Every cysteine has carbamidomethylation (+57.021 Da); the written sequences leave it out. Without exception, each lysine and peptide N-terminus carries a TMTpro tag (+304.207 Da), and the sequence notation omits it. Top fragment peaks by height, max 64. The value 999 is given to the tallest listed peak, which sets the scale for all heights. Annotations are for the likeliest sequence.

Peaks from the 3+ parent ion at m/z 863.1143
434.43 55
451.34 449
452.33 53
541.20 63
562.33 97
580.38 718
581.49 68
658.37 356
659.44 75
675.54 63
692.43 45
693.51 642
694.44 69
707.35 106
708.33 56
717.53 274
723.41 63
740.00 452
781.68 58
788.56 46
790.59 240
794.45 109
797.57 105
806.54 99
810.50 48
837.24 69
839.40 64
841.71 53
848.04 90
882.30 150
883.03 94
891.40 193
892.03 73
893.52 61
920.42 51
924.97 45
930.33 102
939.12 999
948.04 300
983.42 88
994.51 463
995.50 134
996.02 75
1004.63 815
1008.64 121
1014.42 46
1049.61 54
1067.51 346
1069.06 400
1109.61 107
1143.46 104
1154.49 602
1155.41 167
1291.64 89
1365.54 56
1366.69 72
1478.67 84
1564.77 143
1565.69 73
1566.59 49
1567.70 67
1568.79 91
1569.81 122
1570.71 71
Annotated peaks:
- y1+, 451.34
- y1+ isotope, 452.33
- y2-H2O+, 562.33
- y2+, 580.38
- y2+ isotope, 581.49
- y3-H2O+, 675.54
- y3+, 693.51
- y3+ isotope, 694.44
- b3+, 707.35
- b3+ isotope, 708.33
- y10++, 717.53
- b10++, 740.00
- b11++, 790.59
- b4+, 794.45
- y11++, 797.57
- y4+, 806.54
- b12++, 848.04
- b13++, 891.40
- y5+, 893.52
- b14-H2O++, 939.12
- b14++, 948.04
- b6+, 994.51
- b6+ isotope, 995.50
- b15++, 1004.63
- y6+, 1008.64
- b16++, 1069.06
- y7+, 1109.61
- b7+, 1154.49
- b7+ isotope, 1155.41
- b9+, 1365.54
- b10+, 1478.67
Hits:
  CELSAECPNLTDSLLEK	99%
Chemical formula: C97[13C]14H185N23[15N]4O38S2 | Monoisotopic mass: 2586.3166 Da | Taxon: Mus musculus | Measured neutral mass: 2586.321 Da | Residues the ladder does not order: C1-L3, A5-E6, P8-N9

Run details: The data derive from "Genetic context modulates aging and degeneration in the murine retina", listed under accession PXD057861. The sample derives from Mus musculus. The sample: material: retina; mixed conditions: nine mouse strains at 4, 12 and 18 months, both sexes, plus pooled carrier channel. Digestion protease: trypsin. Acquisition: CID on Orbitrap Eclipse. Expect fragment mass errors of up to 0.5 m/z.